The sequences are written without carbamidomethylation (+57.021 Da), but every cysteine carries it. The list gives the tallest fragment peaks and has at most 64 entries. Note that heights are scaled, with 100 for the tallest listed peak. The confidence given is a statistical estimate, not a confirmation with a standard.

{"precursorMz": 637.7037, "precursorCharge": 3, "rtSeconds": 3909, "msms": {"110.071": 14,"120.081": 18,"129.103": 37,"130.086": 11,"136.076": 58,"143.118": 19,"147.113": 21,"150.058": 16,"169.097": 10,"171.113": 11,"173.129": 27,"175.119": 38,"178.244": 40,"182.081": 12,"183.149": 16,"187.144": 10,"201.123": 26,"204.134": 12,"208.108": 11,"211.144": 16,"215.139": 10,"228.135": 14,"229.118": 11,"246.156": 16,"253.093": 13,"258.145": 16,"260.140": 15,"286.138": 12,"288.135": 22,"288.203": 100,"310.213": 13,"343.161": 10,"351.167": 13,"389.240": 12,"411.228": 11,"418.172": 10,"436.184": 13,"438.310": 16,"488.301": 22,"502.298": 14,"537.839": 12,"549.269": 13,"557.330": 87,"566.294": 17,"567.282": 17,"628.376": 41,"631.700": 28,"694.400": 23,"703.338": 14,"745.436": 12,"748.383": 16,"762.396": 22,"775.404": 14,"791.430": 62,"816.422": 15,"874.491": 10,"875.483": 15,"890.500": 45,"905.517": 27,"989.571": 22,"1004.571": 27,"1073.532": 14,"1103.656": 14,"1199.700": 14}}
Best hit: QPGSTIKPLVVYAPALEK
Certainty: fairly confident
Close rivals: n/a
Mods: none
Molecular formula: C89H147N21O25
Calculated mass: 1910.0877 Da
Precursor error: +0.8 ppm
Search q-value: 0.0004
Neutral mass: 1910.089 Da
Order not fixed by the main ion series: Q1-K7, P8-L9, Y12-A13, P14-A15, L16-E17
Peak labels: 147.11: y1, 389.24: y3, 557.33: y5, 791.43: y7, 890.50: y8, 989.57: y9, 1199.70: y11, 129.10: y1-H2O, 130.09: y1-NH3, 258.15: y2-H2O, 208.11: b2-H2O, 566.29: b6-H2O, 567.28: b6-NH3, 905.52: b9-NH3, 1004.57: b10-NH3, 502.30: b10-H2O 2+, 1103.66: b11-NH3, 874.49: b17-NH3 2+, 631.70: prec-H2O 3+, 169.10: int AP, 183.15: int PL-CO, 187.14: int TI-CO, 211.14: int PL, 215.14: int TI, 310.21: int PLV, 343.16: int PGST, 438.31: int KPLV, 136.08: Imm-Y

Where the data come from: Organism(s): Moorella thermoacetica ATCC 39073. Experimental condition: strain: ATCC 39073. Enzymatic digestion was performed using trypsin. The measurements used Orbitrap Fusion Lumos as the mass spectrometer and HCD for fragmentation.